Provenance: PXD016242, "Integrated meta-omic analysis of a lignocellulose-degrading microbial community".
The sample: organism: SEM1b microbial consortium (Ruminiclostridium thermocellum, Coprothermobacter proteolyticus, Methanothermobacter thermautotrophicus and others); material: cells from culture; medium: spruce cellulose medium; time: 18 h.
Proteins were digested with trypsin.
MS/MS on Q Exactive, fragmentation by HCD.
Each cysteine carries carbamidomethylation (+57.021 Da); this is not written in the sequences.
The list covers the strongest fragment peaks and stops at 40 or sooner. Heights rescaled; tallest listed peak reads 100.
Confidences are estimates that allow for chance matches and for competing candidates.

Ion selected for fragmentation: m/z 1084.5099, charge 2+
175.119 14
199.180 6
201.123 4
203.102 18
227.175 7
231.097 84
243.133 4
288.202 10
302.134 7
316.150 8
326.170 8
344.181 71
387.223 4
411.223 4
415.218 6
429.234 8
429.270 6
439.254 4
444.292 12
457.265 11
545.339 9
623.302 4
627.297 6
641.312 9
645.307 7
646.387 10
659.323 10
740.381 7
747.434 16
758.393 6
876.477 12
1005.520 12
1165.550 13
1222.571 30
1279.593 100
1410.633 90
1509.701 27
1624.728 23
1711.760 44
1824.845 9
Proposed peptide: TELLSDVMGGCEETTTGVIR
Probability correct: 99%
Modifications: only the fixed ones | Error: -3.9 ppm | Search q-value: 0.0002 | Source protein: Adenosylhomocysteinase (ahcY, A3DEQ3) | Location: 137-156 | Protein's organism: Acetivibrio thermocellus | Observed mass: 2167.005 Da
Explained peaks: {"175.119": "y1", "199.180": "internal-LL-28", "201.123": "internal-LS", "203.102": "a2", "227.175": "internal-LL", "231.097": "b2", "243.133": "internal-EL", "288.202": "y2", "302.134": "internal-SDV", "316.150": "internal-LSD", "326.170": "b3-18", "344.181": "b3", "415.218": "internal-LSDV", "429.234": "internal-LLSD", "429.270": "a4", "439.254": "b4-18", "444.292": "y4", "457.265": "b4", "545.339": "y5", "641.312": "b6-18", "646.387": "y6", "659.323": "b6", "740.381": "b7-18", "747.434": "y7", "758.393": "b7", "876.477": "y8", "1005.520": "y9", "1165.550": "y10", "1222.571": "y11", "1279.593": "y12", "1410.633": "y13", "1509.701": "y14", "1624.728": "y15", "1711.760": "y16", "1824.845": "y17"}